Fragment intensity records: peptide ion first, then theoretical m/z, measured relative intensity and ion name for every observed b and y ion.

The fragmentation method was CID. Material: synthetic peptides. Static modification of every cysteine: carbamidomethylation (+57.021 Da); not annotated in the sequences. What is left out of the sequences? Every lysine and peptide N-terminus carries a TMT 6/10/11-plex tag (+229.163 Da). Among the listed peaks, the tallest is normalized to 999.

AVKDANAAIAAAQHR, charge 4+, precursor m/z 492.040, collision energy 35
BEGIN PEAKS
175.119=10 (y1)
256.140=20 (y4++)
291.659=40 (y5++)
312.178=30 (y2)
327.178=60 (y6++)
379.270=10 (b3++)
383.720=60 (y7++)
400.276=100 (b2)
436.784=40 (b4++)
440.236=60 (y3)
472.302=30 (b5++)
511.274=130 (y4)
511.778=40 (y10++)
529.324=230 (b6++)
564.843=340 (b7++)
582.311=200 (y5)
597.681=40 (b14+++)
600.361=999 (b8++)
653.348=230 (y6)
656.903=310 (b9++)
692.422=120 (b10++)
727.940=40 (b11++)
763.459=20 (b12++)
766.432=60 (y7)
827.488=10 (b13++)
END PEAKS

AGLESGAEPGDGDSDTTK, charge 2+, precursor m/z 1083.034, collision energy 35
BEGIN PEAKS
358.229=25 (b2)
376.276=139 (y1)
471.313=63 (b3)
477.323=25 (y2)
578.371=392 (y3)
600.355=228 (b4)
687.387=25 (b5)
693.398=13 (y4)
744.409=76 (b6)
780.430=405 (y5)
815.446=215 (b7)
847.881=13 (y15++)
944.489=797 (b8)
952.478=999 (y7)
1041.541=152 (b9)
1067.505=89 (y8)
1098.563=63 (b10)
1124.527=63 (y9)
1213.590=670 (b11)
1221.580=696 (y10)
1350.622=51 (y11)
1385.638=215 (b13)
1421.659=25 (y12)
1478.681=89 (y13)
1565.713=63 (y14)
1587.697=253 (b15)
1688.745=25 (b16)
1694.755=51 (y15)
1789.793=38 (b17)
1864.861=38 (y17)
END PEAKS

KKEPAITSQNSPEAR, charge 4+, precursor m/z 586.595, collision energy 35
BEGIN PEAKS
175.119=10 (y1)
236.629=30 (y4++)
246.156=390 (y2)
280.145=40 (y5++)
294.218=10 (b1++)
315.567=20 (b2+++)
358.581=330 (b3+++)
375.199=40 (y3)
390.932=40 (b4+++)
401.196=40 (y7++)
414.611=330 (b5+++)
444.712=60 (y8++)
452.306=709 (b6+++)
472.251=639 (y4)
485.988=919 (b7+++)
495.236=40 (y9++)
514.999=629 (b8+++)
537.368=180 (b3++)
551.778=649 (y10++)
557.685=959 (b9+++)
559.283=390 (y5)
595.699=549 (b10+++)
621.413=160 (b5++)
624.710=999 (b11+++)
635.823=10 (y12++)
657.061=30 (b12+++)
673.326=569 (y6)
677.955=390 (b6++)
700.344=749 (y13++)
723.754=110 (b14+++)
728.479=440 (b7++)
771.995=160 (b8++)
801.385=170 (y7)
836.024=150 (b9++)
878.973=20 (y14++)
888.417=180 (y8)
893.046=140 (b10++)
936.562=180 (b11++)
989.465=110 (y9)
1102.549=10 (y10)
1270.639=40 (y12)
END PEAKS

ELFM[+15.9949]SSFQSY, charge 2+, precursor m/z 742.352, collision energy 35
BEGIN PEAKS
269.113=357 (y2)
359.213=143 (b1)
397.172=285 (y3)
472.297=214 (b2)
544.240=571 (y4)
619.365=428 (b3)
631.272=143 (y5)
718.304=357 (y6)
766.401=642 (b4)
853.433=357 (b5)
865.340=214 (y7)
940.465=928 (b6)
1012.408=143 (y8)
1087.533=999 (b7)
1215.592=928 (b8)
END PEAKS

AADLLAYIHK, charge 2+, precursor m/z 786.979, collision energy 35
BEGIN PEAKS
301.207=120 (b1)
372.244=150 (b2)
376.276=669 (y1)
487.271=969 (b3)
513.335=539 (y2)
543.847=40 (y7++)
599.345=140 (b9++)
600.355=699 (b4)
601.361=330 (y8++)
626.419=340 (y3)
636.879=80 (y9++)
713.440=999 (b5)
860.519=450 (y5)
947.540=659 (b7)
973.603=300 (y6)
1060.624=519 (b8)
1086.687=769 (y7)
1197.683=210 (b9)
1201.714=70 (y8)
1272.751=80 (y9)
END PEAKS

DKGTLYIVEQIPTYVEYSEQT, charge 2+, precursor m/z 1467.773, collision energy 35
BEGIN PEAKS
627.262=10 (y5)
702.455=20 (b2)
756.305=10 (y6)
803.466=200 (b10++)
855.373=20 (y7)
860.524=240 (b4)
973.608=70 (b5)
1040.590=20 (b14++)
1090.124=50 (b15++)
1136.672=180 (b6)
1154.646=110 (b16++)
1216.537=280 (y10)
1236.177=40 (b17++)
1249.756=250 (b7)
1279.693=30 (b18++)
1329.621=50 (y11)
1344.215=60 (b19++)
1348.824=260 (b8)
1408.244=130 (b20++)
1477.867=90 (b9)
1586.722=10 (y13)
1605.925=420 (b10)
1719.009=999 (b11)
1917.110=30 (b13)
END PEAKS

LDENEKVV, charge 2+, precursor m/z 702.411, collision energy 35
BEGIN PEAKS
343.254=110 (b1)
458.281=500 (b2)
531.287=10 (y7++)
574.413=270 (y3)
587.324=180 (b3)
594.337=799 (b6++)
643.871=999 (b7++)
817.498=170 (y5)
830.409=210 (b5)
946.541=370 (y6)
1061.568=220 (y7)
END PEAKS

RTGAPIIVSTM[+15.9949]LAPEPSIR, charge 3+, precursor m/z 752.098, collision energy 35
BEGIN PEAKS
349.695=30 (y6++)
356.719=10 (b5++)
413.261=40 (b6++)
469.803=160 (b7++)
472.288=290 (y4)
519.337=160 (b8++)
562.853=130 (b9++)
601.330=30 (y5)
613.377=130 (b10++)
615.378=30 (b4)
686.895=509 (b11++)
698.383=889 (y6)
712.430=30 (b5)
715.390=10 (y13++)
743.437=140 (b12++)
769.420=330 (y7)
778.955=999 (b13++)
825.514=50 (b6)
827.482=20 (b14++)
882.504=210 (y8)
884.487=10 (y17++)
892.003=320 (b15++)
938.598=80 (b7)
940.529=10 (b16++)
984.045=20 (b17++)
1029.540=60 (y9)
1037.667=100 (b8)
1040.587=30 (b18++)
1124.699=40 (b9)
1130.587=40 (y10)
1217.620=60 (y11)
1225.747=20 (b10)
1316.688=20 (y12)
1556.903=20 (b13)
END PEAKS

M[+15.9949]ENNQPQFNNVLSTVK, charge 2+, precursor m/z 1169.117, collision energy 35
BEGIN PEAKS
376.276=182 (y1)
475.344=91 (y2)
576.392=91 (y3)
663.424=363 (y4)
776.508=272 (y5)
862.393=363 (b5)
989.619=182 (y7)
1103.662=182 (y8)
1250.731=182 (y9)
1475.842=999 (y11)
1674.811=91 (b12)
END PEAKS

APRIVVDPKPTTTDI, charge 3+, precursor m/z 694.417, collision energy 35
BEGIN PEAKS
277.684=10 (b3++)
301.207=10 (b1)
433.295=10 (b6++)
490.808=999 (b7++)
647.325=20 (y6)
717.964=50 (b9++)
891.022=20 (y14++)
980.609=50 (b7)
1101.635=220 (y8)
END PEAKS

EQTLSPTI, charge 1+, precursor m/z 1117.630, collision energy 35
BEGIN PEAKS
359.213=40 (b1)
487.271=90 (b2)
588.319=200 (b3)
701.403=420 (b4)
788.435=999 (b5)
885.488=10 (b6)
986.536=170 (b7)
END PEAKS

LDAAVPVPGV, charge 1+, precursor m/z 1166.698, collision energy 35
BEGIN PEAKS
343.254=10 (b1)
458.281=220 (b2)
529.318=160 (b3)
600.355=450 (b4)
699.424=999 (b5)
796.477=100 (b6)
895.545=779 (b7)
1049.619=30 (b9)
END PEAKS

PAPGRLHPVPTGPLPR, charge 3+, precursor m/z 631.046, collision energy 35
BEGIN PEAKS
270.169=10 (y5++)
272.172=80 (y2)
354.721=230 (b5++)
369.219=140 (y7++)
385.256=20 (y3)
398.260=170 (b2)
411.263=60 (b6++)
418.753=20 (y8++)
467.279=90 (y9++)
479.793=460 (b7++)
482.309=90 (y4)
495.313=40 (b3)
528.319=210 (b8++)
535.809=70 (y10++)
539.330=190 (y5)
552.334=100 (b4)
577.853=749 (b9++)
592.351=130 (y11++)
640.378=70 (y6)
670.401=70 (y12++)
676.904=150 (b11++)
698.912=50 (y13++)
705.414=290 (b12++)
708.435=100 (b5)
737.430=999 (y7)
747.439=310 (y14++)
753.941=210 (b13++)
782.957=210 (y15++)
810.483=809 (b14++)
821.519=50 (b6)
836.499=120 (y8)
859.009=360 (b15++)
933.552=589 (y9)
958.578=150 (b7)
1070.611=90 (y10)
1154.700=80 (b9)
1183.695=80 (y11)
END PEAKS

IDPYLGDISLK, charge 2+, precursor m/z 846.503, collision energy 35
BEGIN PEAKS
343.254=90 (b1)
376.276=90 (y1)
458.281=859 (b2)
489.360=50 (y2)
576.392=110 (y3)
689.476=380 (y4)
718.397=50 (b4)
804.503=40 (y5)
831.481=80 (b5)
861.524=120 (y6)
888.503=20 (b6)
974.608=60 (y7)
1003.530=300 (b7)
1116.614=40 (b8)
1137.672=20 (y8)
1203.646=30 (b9)
1234.724=999 (y9)
1316.730=40 (b10)
1349.751=130 (y10)
END PEAKS